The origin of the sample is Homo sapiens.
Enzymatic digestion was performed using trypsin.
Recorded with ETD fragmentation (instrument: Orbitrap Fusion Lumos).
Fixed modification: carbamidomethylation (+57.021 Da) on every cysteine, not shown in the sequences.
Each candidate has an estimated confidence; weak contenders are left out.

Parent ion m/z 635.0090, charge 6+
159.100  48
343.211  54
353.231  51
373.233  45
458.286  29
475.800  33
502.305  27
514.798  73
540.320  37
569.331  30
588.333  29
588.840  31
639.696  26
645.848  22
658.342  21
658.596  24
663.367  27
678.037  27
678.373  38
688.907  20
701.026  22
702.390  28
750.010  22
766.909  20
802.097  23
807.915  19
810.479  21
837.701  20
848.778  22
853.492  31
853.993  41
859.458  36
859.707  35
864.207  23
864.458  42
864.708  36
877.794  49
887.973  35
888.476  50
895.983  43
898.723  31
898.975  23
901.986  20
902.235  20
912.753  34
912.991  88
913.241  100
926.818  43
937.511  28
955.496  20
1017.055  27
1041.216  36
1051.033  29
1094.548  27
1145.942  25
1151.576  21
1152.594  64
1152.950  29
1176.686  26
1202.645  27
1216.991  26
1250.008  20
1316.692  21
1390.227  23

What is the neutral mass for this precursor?
Neutral mass = 6 × (m/z − 1.00728) = 3804.010 Da.

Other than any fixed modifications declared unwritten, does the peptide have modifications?
The answer is no.

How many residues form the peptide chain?
Number of residues: 33.

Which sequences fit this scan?
VVHIIQSREPSLKNSNPDEIEIDFETLKPSTLR
Confidence in the match: very strong, 99%

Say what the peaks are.
z1 at 159.10, z6²⁺ at 343.21, c3 at 353.23, z3 at 373.23, c8²⁺ at 475.80, c13³⁺ at 502.31, z9²⁺ at 514.80, c9²⁺ at 540.32, c15³⁺ at 569.33, z10²⁺ at 588.33, z10²⁺ iso1 at 588.84, c17³⁺ at 639.70, z11²⁺ at 645.85, c18³⁺ at 678.04, c18³⁺ iso1 at 678.37, c12²⁺ at 688.91, z18³⁺ at 701.03, z12²⁺ at 702.39, z13²⁺ at 766.91, c15²⁺ at 853.49, c15²⁺ iso1 at 853.99, c23³⁺ at 877.79, z15²⁺ at 887.97, z15²⁺ iso1 at 888.48, c24³⁺ at 926.82, c27³⁺ at 1041.22, z18²⁺ at 1051.03, z19²⁺ at 1094.55, z20²⁺ at 1151.58, c10 at 1176.69

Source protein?
Bromodomain-containing protein 4 (BRD4, O60885), residues 633 to 665.

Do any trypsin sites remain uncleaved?
2, namely after R8 and K13.

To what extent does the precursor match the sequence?
Error in ppm: +1.2 (calculated m/z 635.0082).